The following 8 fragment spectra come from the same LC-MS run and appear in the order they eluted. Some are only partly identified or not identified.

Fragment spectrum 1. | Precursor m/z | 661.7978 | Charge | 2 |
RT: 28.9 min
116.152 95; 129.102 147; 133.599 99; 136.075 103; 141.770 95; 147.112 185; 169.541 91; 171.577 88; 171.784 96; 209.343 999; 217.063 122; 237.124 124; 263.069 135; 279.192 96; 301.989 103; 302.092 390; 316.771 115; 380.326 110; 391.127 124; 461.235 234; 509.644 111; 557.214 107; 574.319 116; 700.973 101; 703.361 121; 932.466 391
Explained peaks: 932.466 (y8), 461.235 (y4), 147.112 (y1), 129.102 (y1-H2O), 263.069 (b2), 391.127 (b3), 703.361 (y6), 574.319 (y5)
Peptide call: M(ox)DQTQELNAEK [0.99]
Measured neutral mass: 1321.581 Da

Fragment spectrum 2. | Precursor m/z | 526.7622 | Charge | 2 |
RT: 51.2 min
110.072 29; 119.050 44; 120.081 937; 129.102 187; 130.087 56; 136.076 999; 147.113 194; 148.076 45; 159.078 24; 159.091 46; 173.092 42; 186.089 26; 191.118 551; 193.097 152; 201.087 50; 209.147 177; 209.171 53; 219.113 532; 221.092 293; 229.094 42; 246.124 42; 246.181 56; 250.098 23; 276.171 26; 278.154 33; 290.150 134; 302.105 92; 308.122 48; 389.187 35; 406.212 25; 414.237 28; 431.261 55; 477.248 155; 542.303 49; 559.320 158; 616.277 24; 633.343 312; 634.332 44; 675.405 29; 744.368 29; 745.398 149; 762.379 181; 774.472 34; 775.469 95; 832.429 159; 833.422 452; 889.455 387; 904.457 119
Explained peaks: 136.076 (Imm-Y), 889.455 (y8), 221.092 (b2), 147.113 (y1), 129.102 (y1-H2O), 832.429 (y7), 559.320 (y5), 193.097 (a2), 745.398 (y6), 130.087 (y1-NH3), 246.181 (y2), 431.261 (y4), 308.122 (b3), 159.091 (Imm-W), 414.237 (y4-NH3)
Peptide call: YGSWQNAVK [0.99]
Measured neutral mass: 1051.510 Da
Probable second peptide in the scan: FAAEGVAQMK, 2+, precursor 526.27. Ions: 219.113 (b2), 278.154 (y2), 290.150 (b3), 406.212 (y3), 477.248 (y4), 762.379 (y7), 833.422 (y8), 904.457 (y9)

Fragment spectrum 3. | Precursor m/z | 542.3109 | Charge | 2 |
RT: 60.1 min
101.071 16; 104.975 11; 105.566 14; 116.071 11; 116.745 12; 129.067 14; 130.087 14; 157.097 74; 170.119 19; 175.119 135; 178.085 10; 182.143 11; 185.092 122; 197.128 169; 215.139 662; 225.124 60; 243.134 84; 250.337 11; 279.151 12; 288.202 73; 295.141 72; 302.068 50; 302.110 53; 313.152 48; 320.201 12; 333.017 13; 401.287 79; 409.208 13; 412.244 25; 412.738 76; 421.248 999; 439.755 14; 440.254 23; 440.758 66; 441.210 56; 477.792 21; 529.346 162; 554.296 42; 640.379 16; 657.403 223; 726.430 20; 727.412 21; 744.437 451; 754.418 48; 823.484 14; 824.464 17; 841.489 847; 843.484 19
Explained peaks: 421.248 (y7 2+), 841.489 (y7), 215.139 (a2), 744.437 (y6), 657.403 (y5), 529.346 (y4), 175.119 (y1), 185.092 (int. PS), 243.134 (b2), 401.287 (y3), 412.738 (y7-NH3 2+), 157.097 (int. PS-CO), 288.202 (y2), 295.141 (int. PSQ-H2O), 225.124 (b2-H2O), 441.210 (int. PSQQ), 313.152 (int. PSQ), 554.296 (int. PSQQL), 412.244 (y7-H2O 2+), 727.412 (y6-NH3), 477.792 (y8 2+), 726.430 (y6-H2O), 824.464 (y7-NH3), 640.379 (y5-NH3), 101.071 (Imm-Q), 823.484 (y7-H2O), 409.208 (b4-H2O)
Peptide call: ELPSQQLIR [0.99]
Measured neutral mass: 1082.607 Da

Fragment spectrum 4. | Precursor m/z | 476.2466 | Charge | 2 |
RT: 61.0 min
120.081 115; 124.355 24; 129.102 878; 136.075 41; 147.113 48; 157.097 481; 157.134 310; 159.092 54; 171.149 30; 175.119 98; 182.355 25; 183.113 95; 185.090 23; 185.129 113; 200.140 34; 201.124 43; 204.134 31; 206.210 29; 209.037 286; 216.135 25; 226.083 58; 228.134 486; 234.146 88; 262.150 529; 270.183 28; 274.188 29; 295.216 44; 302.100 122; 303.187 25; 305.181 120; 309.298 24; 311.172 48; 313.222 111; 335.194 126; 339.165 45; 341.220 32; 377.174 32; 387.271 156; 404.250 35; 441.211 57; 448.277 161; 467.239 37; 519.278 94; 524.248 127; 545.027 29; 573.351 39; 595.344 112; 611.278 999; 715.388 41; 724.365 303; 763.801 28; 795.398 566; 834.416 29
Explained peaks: 611.278 (y5), 129.102 (a2), 795.398 (y7), 262.150 (y2), 228.134 (b3), 157.097 (b2), 157.134 (int. AI-CO), 724.365 (y6), 524.248 (y4), 120.081 (Imm-F), 185.129 (int. AI), 313.222 (a4), 175.119 (y1), 183.113 (int. IS-H2O), 201.124 (int. IS), 467.239 (precursor-H2O 2+), 200.140 (a3), 377.174 (y3), 341.220 (b4)
Peptide call: GVAISFDSR [0.99]
Measured neutral mass: 950.479 Da

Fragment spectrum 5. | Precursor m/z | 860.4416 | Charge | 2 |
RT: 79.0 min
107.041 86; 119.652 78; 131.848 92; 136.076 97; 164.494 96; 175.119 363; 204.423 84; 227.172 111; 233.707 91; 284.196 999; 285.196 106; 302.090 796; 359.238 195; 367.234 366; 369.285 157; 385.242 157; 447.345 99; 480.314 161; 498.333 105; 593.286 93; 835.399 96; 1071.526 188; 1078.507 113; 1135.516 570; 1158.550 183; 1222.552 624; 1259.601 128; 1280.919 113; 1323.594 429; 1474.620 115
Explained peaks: 284.196 (b3), 1222.552 (y13), 1135.516 (y12), 1323.594 (y14), 175.119 (y1), 359.238 (y3), 1158.550 (b13-H2O), 480.314 (b5-H2O), 385.242 (int. GILT), 1259.601 (y14-CH4SO), 1078.507 (y11), 498.333 (b5), 835.399 (y8)
Peptide call: IGILTSGGDASGM(ox)NAAIR [0.60]; IGILTSGGDSSGMNAAIR [0.30]
The fragments do not clearly separate these candidates.
Measured neutral mass: 1718.869 Da

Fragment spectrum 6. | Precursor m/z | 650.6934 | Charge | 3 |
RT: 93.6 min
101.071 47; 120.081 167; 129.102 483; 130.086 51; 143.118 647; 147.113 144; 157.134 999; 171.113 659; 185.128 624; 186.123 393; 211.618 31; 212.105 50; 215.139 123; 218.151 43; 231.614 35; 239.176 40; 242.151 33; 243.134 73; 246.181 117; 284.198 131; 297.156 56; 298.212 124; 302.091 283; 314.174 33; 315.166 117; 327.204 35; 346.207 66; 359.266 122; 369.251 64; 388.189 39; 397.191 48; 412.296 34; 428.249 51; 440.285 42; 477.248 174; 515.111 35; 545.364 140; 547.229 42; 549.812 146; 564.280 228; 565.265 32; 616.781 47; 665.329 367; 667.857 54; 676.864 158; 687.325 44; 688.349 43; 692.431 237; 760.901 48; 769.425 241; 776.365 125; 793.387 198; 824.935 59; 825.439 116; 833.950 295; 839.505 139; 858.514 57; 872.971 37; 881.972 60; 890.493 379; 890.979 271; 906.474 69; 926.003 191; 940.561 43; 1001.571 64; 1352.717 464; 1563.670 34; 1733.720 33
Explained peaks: 157.134 (int. AL-CO), 171.113 (b2), 143.118 (a2), 185.128 (int. AL), 129.102 (y1-H2O), 1352.717 (y12), 186.123 (int. GK), 890.493 (y16 2+), 833.950 (y15 2+), 769.425 (y14 2+), 692.431 (y6), 926.003 (y17 2+), 120.081 (Imm-F), 676.864 (y12 2+), 147.113 (y1), 545.364 (y5), 839.505 (y7), 284.198 (b3), 215.139 (int. LE-CO), 359.266 (y3), 246.181 (y2), 315.166 (int. EGK), 825.439 (y15-NH3 2+), 243.134 (int. LE), 881.972 (y16-NH3 2+), 824.935 (y15-H2O 2+), 297.156 (int. EGK-H2O), 667.857 (y12-H2O 2+), 428.249 (int. LEGK), 130.086 (y1-NH3), 212.105 (int. PN), 760.901 (y14-NH3 2+), 940.561 (y8), 314.174 (int. ALE)
Peptide call: VALEGKPNSNTFFSVLVK [0.99]
Measured neutral mass: 1949.058 Da

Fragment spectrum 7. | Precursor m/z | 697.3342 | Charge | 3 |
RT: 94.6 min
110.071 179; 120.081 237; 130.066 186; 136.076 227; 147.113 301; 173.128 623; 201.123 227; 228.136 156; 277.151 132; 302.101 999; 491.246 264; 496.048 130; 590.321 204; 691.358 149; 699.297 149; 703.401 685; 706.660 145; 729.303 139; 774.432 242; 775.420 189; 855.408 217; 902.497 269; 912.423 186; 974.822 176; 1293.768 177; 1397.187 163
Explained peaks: 703.401 (y7), 147.113 (y1), 902.497 (y9), 491.246 (y5), 774.432 (y8), 120.081 (Imm-F), 855.408 (b7), 590.321 (y6), 912.423 (b8), 110.071 (Imm-H)
Peptide call: FVHDNELGEM(ox)QALVSAADK [0.90]
Measured neutral mass: 2088.981 Da

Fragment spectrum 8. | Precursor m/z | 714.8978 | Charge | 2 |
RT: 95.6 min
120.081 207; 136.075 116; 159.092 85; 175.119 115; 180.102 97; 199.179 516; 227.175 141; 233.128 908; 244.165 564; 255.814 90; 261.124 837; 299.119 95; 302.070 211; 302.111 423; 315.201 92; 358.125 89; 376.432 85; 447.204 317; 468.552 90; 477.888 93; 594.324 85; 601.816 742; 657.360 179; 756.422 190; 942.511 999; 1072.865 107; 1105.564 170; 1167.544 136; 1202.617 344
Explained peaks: 942.511 (y8), 233.128 (int. PY-CO), 261.124 (int. PY), 601.816 (y10 2+), 244.165 (y2), 199.179 (a2), 1202.617 (y10), 447.204 (int. PYW), 756.422 (y7), 657.360 (y6), 1105.564 (y9), 227.175 (b2), 136.075 (Imm-Y), 315.201 (y3), 159.092 (Imm-W)
Peptide call: IIPYWVDNIAPK [0.99]
Measured neutral mass: 1427.781 Da

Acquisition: Cultures TCA-precipitated, acetone washed, urea lysis with glass-bead disruption, DTT reduction, chloroacetamide alkylation, trypsin digestion, C18 desalting; nanoLC C18 120 min gradient on Q Exactive HF, data-dependent HCD, label-free. Experimental condition: organism: Liquorilactobacillus hordei; strain: TMW 1.1822; material: whole culture cells; treatment: none (single culture); time: 10 hour; medium: water kefir medium. Digest: trypsin. Spectra were recorded on Q Exactive HF using HCD fragmentation.